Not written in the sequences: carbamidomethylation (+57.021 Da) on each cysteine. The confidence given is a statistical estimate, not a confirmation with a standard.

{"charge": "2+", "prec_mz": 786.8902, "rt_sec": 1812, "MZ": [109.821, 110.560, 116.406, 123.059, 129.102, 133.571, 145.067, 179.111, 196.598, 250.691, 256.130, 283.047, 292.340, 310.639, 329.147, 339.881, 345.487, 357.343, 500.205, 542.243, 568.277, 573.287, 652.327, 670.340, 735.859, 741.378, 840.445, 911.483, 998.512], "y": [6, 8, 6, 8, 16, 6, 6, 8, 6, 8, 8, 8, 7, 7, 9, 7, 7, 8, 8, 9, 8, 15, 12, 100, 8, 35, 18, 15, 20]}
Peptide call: VSSTAESAVAPPAEEK (confidence 90%)
Modified residues: none; Monoisotopic mass: 1571.7679 Da; Mass error: -1.3 ppm; Cleavages seen: 6 of 15; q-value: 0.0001; Precursor neutral mass: 1571.766 Da
Matched peaks:
ion	m/z
y6	670.340
y7	741.378
y10	998.512
y8	840.445
y1-H2O	129.102
y9	911.483
y5	573.287
y6-H2O	652.327
b3-H2O	256.130

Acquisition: organism=Sparus aurata. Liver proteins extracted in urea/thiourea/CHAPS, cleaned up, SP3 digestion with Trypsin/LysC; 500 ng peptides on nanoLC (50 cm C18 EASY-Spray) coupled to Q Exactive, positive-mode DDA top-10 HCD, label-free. Recorded for this sample: material: liver; trial: net handling; time: 45 days. The digest was prepared with trypsin. Spectra from Q Exactive.